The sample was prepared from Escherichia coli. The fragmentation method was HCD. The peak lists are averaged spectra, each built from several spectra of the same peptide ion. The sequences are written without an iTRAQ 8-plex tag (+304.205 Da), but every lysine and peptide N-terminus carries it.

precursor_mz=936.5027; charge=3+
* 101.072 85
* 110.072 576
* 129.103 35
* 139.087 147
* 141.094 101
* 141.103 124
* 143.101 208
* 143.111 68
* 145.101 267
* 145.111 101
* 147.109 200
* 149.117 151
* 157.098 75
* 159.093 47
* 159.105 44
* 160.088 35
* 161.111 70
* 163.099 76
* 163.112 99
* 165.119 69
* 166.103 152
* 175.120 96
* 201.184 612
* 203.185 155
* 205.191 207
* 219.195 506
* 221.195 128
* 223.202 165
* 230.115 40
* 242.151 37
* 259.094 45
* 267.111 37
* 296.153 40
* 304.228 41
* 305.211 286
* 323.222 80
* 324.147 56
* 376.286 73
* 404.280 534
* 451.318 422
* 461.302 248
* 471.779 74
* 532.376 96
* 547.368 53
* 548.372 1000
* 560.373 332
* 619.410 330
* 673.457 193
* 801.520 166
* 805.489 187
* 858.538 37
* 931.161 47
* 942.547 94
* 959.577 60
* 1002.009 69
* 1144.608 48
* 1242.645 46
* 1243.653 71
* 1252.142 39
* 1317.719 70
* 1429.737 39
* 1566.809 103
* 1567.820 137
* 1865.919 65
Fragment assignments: [(101.072, "Q immonium"), (110.072, "H immonium"), (129.103, "internal GV-28"), (157.098, "internal GV"), (159.093, "W immonium"), (230.115, "internal TQ"), (242.151, "internal LQ"), (267.111, "internal EH"), (296.153, "internal HW-28"), (305.211, "intact tag"), (324.147, "internal HW"), (376.286, "a1"), (404.280, "b1"), (451.318, "y1"), (461.302, "b2"), (471.779, "y5^2+"), (532.376, "a3"), (548.372, "y2"), (560.373, "b3"), (619.410, "y3"), (673.457, "b4"), (801.520, "b5"), (805.489, "y4"), (858.538, "b6"), (942.547, "y5"), (959.577, "b7"), (1002.009, "b16^2+"), (1242.645, "y8"), (1243.653, "y8 isotope"), (1317.719, "b10")]
Sequence: VGVLQGTTQETFGNEHWAPK
Assignment confidence: 99%
Elemental formula: C112[13C]14H195N33[15N]2O37
Share of listed intensity explained: 55%
Backbone bonds with an ion: 14 of 19
Source protein: Histidine-binding periplasmic protein (hisJ, P0AEU0)
Species: Escherichia coli
Stretches of unproven order: T8-E10, T11-F12, G13-E15